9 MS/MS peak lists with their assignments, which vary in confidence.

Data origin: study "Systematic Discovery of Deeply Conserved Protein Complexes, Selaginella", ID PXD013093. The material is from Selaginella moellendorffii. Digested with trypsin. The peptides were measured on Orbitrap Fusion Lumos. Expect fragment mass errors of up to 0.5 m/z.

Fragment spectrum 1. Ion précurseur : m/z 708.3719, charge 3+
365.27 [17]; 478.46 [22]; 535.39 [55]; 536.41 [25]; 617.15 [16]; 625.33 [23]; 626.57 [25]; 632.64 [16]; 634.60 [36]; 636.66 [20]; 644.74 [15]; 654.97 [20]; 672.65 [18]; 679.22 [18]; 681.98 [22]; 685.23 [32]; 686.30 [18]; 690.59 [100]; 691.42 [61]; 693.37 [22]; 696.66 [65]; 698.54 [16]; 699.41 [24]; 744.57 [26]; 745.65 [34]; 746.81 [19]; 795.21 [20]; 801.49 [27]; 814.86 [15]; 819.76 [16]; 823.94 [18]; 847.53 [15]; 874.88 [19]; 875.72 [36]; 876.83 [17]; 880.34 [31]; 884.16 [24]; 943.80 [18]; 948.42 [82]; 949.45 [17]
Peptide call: DIETTALGAAYAAGLAVGLW(diox)K (prob. 90%)
Assigned peaks:
365.27 → y_2
478.46 → y_3
535.39 → y_4
536.41 → y_4 iso1
626.57 → y_12^2+
634.60 → y_5
690.59 → y_14^2+
744.57 → b_7
745.65 → b_16^2+
795.21 → b_17^2+
801.49 → b_8
875.72 → y_8
876.83 → y_8 iso1
880.34 → b_19^2+
943.80 → b_10
948.42 → y_19^2+

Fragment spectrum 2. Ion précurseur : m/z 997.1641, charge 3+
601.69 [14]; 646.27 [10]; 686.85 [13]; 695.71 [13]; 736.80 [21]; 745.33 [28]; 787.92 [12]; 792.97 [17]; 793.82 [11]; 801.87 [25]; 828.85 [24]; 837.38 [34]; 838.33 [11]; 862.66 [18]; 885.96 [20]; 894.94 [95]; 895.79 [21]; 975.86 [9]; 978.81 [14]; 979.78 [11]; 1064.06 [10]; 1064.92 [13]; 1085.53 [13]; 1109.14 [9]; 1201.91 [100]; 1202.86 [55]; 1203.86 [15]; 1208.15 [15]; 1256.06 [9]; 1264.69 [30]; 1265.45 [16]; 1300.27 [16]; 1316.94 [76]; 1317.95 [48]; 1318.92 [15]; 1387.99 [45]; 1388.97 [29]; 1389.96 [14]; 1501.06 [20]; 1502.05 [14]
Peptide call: QNVHTN(deam)GPVLDDVVLADPEISEAIADEK (prob. 70%) / QN(deam)VHTNGPVLDDVVLADPEISEAIADEK (prob. 5%) / Q(deam)NVHTNGPVLDDVVLADPEISEAIADEK (prob. 5%) / anything else (prob. 20%)
These differ only in where the modification sits.
Assigned peaks (first sequence):
601.69 → y_11^2+
695.71 → b_6
736.80 → b_14-H2O^2+
828.85 → b_16-H2O^2+
837.38 → b_16^2+
862.66 → y_8
894.94 → b_17^2+
975.86 → y_9
1064.92 → b_20^2+
1201.91 → y_11
1202.86 → y_11 iso1
1208.15 → b_23^2+
1264.69 → b_24^2+
1300.27 → b_25^2+
1316.94 → y_12
1317.95 → y_12 iso1
1387.99 → y_13
1388.97 → y_13 iso1
1501.06 → y_14
1502.05 → y_14 iso1

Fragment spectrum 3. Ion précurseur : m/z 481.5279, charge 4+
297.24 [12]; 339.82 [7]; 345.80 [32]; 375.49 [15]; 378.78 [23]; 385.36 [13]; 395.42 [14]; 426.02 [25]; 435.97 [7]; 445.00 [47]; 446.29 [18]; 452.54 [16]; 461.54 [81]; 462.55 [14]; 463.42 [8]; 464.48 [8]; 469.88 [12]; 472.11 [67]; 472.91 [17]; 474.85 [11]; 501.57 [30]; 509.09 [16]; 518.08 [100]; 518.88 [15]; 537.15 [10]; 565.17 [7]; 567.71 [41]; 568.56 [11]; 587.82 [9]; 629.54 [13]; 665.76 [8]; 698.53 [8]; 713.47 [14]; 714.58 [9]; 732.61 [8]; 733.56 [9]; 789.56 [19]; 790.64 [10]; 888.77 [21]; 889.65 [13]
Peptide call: VKDLDFAVIATGHGPLLR as its M+1 isotope (prob. 90%)
Assigned peaks:
345.80 → y_10^3+
375.49 → y_7^2+
378.78 → y_11^3+
395.42 → b_7^2+
426.02 → y_8^2+
445.00 → b_8^2+
461.54 → y_9^2+
501.57 → b_9^2+
518.08 → y_10^2+
537.15 → b_10^2+
567.71 → y_11^2+
587.82 → b_11^2+
789.56 → b_7

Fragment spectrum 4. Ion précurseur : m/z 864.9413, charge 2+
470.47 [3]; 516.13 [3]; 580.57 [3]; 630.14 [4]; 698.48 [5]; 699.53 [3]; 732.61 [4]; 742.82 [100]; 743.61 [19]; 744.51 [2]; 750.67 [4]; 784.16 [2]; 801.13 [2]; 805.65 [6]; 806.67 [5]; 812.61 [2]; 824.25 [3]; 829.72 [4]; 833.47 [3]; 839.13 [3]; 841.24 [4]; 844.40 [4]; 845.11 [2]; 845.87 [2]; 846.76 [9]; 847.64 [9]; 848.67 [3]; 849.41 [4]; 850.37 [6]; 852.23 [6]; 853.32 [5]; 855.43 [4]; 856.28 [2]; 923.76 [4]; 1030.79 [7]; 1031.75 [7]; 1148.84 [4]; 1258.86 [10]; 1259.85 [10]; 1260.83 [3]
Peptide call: LMPGAPMPGAPGAPGGPPR as its M+1 isotope (prob. 35%) / anything else (prob. 65%)
Assigned peaks:
470.47 → b_5
516.13 → y_12^2+
580.57 → y_6
630.14 → y_14^2+
698.48 → b_7
742.82 → y_17^2+
805.65 → y_9
923.76 → b_10
1030.79 → y_12
1148.84 → b_13
1258.86 → y_14
1259.85 → y_14 iso1

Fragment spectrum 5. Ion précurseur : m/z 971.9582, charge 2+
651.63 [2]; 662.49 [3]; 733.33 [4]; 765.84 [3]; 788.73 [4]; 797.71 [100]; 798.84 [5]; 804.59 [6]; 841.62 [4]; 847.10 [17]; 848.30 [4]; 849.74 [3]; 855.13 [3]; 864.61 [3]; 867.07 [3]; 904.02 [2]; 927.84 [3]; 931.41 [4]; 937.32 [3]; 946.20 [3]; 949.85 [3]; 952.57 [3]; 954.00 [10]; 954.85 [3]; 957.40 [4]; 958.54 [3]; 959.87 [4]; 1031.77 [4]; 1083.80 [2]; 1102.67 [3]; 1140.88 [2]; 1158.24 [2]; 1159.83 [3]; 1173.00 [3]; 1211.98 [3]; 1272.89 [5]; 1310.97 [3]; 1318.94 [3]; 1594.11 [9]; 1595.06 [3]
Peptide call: SYVPGENLLEW(kyn)LM(ox)DEK (prob. 35%) / anything else (prob. 65%)
Assigned peaks:
651.63 → y_5
797.71 → y_13^2+
841.62 → y_6
847.10 → y_14^2+
952.57 → y_7-H2O
1083.80 → y_8
1102.67 → b_10
1310.97 → y_10
1594.11 → y_13
1595.06 → y_13 iso1

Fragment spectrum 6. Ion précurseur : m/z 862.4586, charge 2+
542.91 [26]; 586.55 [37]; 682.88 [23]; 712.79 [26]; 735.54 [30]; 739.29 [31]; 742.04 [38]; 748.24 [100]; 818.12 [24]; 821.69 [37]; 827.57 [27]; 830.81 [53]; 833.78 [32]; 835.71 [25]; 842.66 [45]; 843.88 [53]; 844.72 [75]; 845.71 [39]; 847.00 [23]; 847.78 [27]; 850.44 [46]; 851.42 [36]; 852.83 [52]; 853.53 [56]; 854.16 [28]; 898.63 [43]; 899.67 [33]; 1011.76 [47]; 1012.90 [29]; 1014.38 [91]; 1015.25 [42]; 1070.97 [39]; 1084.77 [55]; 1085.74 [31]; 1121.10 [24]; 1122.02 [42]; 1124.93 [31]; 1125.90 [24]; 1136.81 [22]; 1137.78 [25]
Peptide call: IDANGQILYFSEKPK as its M+1 isotope (prob. 45%) / anything else (prob. 55%)
Assigned peaks:
712.79 → y_12^2+ or b_7
735.54 → y_6
748.24 → y_13^2+
852.83 → precursor-H2O^2+
898.63 → y_7
1011.76 → y_8
1012.90 → y_8 iso1
1124.93 → y_9
1125.90 → y_9 iso1

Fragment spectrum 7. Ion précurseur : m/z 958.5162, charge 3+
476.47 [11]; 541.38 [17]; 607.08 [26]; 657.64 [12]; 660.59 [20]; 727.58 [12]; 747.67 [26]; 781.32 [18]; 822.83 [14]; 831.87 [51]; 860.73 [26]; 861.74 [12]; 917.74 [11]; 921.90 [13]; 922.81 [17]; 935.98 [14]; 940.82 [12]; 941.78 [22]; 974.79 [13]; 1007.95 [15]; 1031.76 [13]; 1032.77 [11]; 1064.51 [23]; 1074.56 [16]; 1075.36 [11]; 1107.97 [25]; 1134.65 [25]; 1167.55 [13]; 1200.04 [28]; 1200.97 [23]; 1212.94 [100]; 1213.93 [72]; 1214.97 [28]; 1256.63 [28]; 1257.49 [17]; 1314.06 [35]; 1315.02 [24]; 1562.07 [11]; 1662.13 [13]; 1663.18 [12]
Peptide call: VAAEGISVW(kyn)NPAFDVTPAALISAIITDK (prob. 40%) / anything else (prob. 60%)
Assigned peaks:
476.47 → y_4
541.38 → b_6
607.08 → y_12^2+
657.64 → y_13^2+
660.59 → y_6
727.58 → b_8
747.67 → y_7
781.32 → b_15^2+
822.83 → b_16-H2O^2+
831.87 → b_16^2+
860.73 → y_8
861.74 → y_8 iso1
917.74 → b_9
1007.95 → b_20^2+
1031.76 → b_10
1064.51 → b_21^2+
1074.56 → y_20^2+
1107.97 → b_22^2+
1167.55 → y_22^2+
1200.04 → b_24^2+
1212.94 → y_12
1213.93 → y_12 iso1
1256.63 → b_25^2+
1314.06 → y_13
1315.02 → y_13 iso1
1662.13 → b_16
1663.18 → b_16 iso1

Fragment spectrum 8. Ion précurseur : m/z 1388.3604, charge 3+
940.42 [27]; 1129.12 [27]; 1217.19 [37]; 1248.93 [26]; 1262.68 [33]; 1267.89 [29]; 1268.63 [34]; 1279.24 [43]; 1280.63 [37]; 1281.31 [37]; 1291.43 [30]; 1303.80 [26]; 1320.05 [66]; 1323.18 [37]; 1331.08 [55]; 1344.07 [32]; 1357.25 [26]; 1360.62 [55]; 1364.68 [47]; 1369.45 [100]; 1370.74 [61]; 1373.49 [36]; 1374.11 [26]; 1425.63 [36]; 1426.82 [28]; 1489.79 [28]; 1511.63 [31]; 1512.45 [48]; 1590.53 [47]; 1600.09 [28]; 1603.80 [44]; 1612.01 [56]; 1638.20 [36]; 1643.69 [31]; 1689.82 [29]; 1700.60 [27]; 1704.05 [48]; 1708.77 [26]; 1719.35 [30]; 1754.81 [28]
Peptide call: QGLTDNQAEAITAVITEVLNDSLEN(deam)VAQSFVSKPEM(ox)QR (prob. 20%) / QGLTDNQAEAITAVITEVLNDSLENVAQ(deam)SFVSKPEM(ox)QR (prob. 10%) / QGLTDNQAEAITAVITEVLNDSLENVAQSFVSKPEM(ox)Q(deam)R (prob. 10%) / QGLTDNQAEAITAVITEVLN(deam)DSLENVAQSFVSKPEM(ox)QR (prob. 10%) / anything else (prob. 50%)
These differ only in where the modification sits.
Assigned peaks (first sequence):
940.42 → b_9-NH3 or y_16^2+
1217.19 → y_33^3+
1320.05 → y_23^2+
1370.74 → b_26^2+
1425.63 → y_25^2+
1511.63 → y_27^2+
1603.80 → y_29^2+
1704.05 → y_31^2+

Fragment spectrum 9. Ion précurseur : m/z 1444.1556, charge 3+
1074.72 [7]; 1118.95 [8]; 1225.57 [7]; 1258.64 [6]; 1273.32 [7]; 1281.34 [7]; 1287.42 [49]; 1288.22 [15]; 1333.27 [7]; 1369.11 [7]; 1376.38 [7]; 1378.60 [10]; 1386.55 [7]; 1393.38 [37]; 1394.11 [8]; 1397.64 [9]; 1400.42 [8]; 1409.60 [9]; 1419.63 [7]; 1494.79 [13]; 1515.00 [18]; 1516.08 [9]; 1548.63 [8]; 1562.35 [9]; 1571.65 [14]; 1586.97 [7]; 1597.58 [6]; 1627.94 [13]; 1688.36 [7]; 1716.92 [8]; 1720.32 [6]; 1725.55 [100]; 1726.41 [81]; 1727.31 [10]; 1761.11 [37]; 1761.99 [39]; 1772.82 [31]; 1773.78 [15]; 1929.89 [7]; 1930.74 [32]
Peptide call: no peptide assigned